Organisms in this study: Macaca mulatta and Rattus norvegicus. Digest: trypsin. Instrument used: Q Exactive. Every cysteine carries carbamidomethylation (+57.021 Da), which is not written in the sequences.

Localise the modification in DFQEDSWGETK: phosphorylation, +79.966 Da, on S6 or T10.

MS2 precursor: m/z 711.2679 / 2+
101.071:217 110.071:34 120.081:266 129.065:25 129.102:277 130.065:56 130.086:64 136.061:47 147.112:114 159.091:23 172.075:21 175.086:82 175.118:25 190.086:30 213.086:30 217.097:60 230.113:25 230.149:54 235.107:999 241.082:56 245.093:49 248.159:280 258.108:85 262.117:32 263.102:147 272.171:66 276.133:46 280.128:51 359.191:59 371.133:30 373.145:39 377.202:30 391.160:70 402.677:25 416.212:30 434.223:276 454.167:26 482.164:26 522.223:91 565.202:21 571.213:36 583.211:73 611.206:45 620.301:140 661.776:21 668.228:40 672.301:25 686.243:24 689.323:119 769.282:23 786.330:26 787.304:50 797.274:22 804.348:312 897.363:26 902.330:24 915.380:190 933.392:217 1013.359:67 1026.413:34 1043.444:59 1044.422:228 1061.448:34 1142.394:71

The modification is assigned to S6: DFQEDS[Phospho]WGETK. S6, not T10, is consistent with y2 at 248.159, y4 at 434.223 and y5 at 620.301.

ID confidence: 99%
Peak annotations: immonium Q 101.071; immonium F 120.081; y1-H2O 129.102; y1-NH3 130.086; y1 147.112; immonium W 159.091; int. QE-CO 230.113; y2-H2O 230.149; a2 235.107; b2-H2O 245.093; y2 248.159; int. QE 258.108; b2 263.102; int. FQ 276.133; y3-H2O 359.191; y3 377.202; b3 391.160; y7-H3PO4(2+) 402.677; y4-H2O 416.212; y4 434.223; y9-H2O(2+) 571.213; y5 620.301; y6-H3PO4 689.323; y6-H2O 769.282; y6 787.304; y7-H3PO4 804.348; y7 902.330; y8-H3PO4 933.392; y8-H2O 1013.359; y9-H3PO4 1061.448; y9-NH3 1142.394